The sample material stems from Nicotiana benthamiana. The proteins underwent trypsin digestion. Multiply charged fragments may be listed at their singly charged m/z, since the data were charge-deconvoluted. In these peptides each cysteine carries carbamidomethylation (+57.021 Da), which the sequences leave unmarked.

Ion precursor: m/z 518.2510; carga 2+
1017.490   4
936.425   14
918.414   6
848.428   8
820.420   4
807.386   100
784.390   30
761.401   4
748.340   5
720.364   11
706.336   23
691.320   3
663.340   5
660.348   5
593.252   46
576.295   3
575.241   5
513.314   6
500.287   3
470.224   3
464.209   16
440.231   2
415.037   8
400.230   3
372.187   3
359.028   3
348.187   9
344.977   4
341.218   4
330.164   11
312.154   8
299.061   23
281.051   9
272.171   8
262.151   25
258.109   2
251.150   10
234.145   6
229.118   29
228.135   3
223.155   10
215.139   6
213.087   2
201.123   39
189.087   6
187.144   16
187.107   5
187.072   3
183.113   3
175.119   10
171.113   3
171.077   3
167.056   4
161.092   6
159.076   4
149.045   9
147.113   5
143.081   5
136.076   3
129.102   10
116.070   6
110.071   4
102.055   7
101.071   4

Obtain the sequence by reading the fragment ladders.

Precursor m/z 518.2510 at 2+ works out to 1034.487 Da neutral mass.

We read the y series from the C-terminus, starting from water plus a proton (19.018):
y1 175.119: +156.101 = R
y2 262.151: +87.032 = S
y4 464.209: +202.058 = possibly A + M, or D + S
y5 593.252: +129.043 = E
y6 706.336: +113.084 = L/I
y7 807.386: +101.050 = T
y8 936.425: +129.039 = E
Last y ion to whole peptide (MH+): 99.07 = V

b ions: N-terminus first, starting mass one proton (1.007):
b2 229.118: +228.111 = possibly D + L/I, or E + V, or M + P
b3 330.164: +101.046 = T

Result: VETLE<202.058>SR, incomplete where a mass is shown. Any L could be I.

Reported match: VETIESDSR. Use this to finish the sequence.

202.058 = SD (calculated 202.059)
The peptide's calculated mass is 1034.488 Da.

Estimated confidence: firm, 99%
Interpreted peaks:
* 102.06 = imm E
* 175.12 = y1
* 187.14 = int. TI-28
* 201.12 = a2
* 215.14 = int. TI
* 229.12 = b2
* 262.15 = y2
* 312.15 = b3-18
* 330.16 = b3
* 464.21 = y4
* 575.24 = y5-18
* 593.25 = y5
* 706.34 = y6
* 807.39 = y7
* 918.41 = y8-18
* 936.43 = y8